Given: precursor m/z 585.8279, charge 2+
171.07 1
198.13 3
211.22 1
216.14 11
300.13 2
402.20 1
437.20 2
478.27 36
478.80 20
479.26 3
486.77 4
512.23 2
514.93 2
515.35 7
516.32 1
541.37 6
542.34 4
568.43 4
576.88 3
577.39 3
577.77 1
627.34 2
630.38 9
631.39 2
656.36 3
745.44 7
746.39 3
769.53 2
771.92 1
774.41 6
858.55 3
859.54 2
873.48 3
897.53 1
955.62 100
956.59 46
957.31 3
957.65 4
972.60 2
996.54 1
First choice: SKPLDDLQVR
Posterior probability: 0.99
Modifications: none | Molecular formula: C50H87N15O17 | Theoretical neutral mass: 1169.6404 Da | Precursor error: +0.7 ppm | Cleavages seen: 7 of 9 | Protein match: Extracellular solute-binding protein, family 5 (Blon_2419, B7GP78) | Position in protein: 332-341 | Organism: Bifidobacterium longum | Observed mass: 1169.641 Da
Fragment annotation: y4 515.35 | y5 630.38 | y6 745.44 | y7 858.55 | y8 955.62 | y8^2+ 478.27 | b2 216.14 | b5 541.37 | b6 656.36 | b8 897.53 | b9 996.54 | b2-18 198.13 | parent-18^2+ 576.88 | y4 M+1 516.32 | y5 M+1 631.39 | y6 M+1 746.39 | y7 M+1 859.54 | y8 M+1 956.59

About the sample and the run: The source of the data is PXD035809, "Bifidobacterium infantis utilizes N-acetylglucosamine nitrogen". Species listed for the study: Bifidobacterium longum subsp. infantis and Bifidobacterium longum subsp. infantis ATCC 15697 = JCM 1222 = DSM 20088. Protease: trypsin. Acquired on Orbitrap Fusion. The fragment scans are low resolution (about ±0.5 m/z).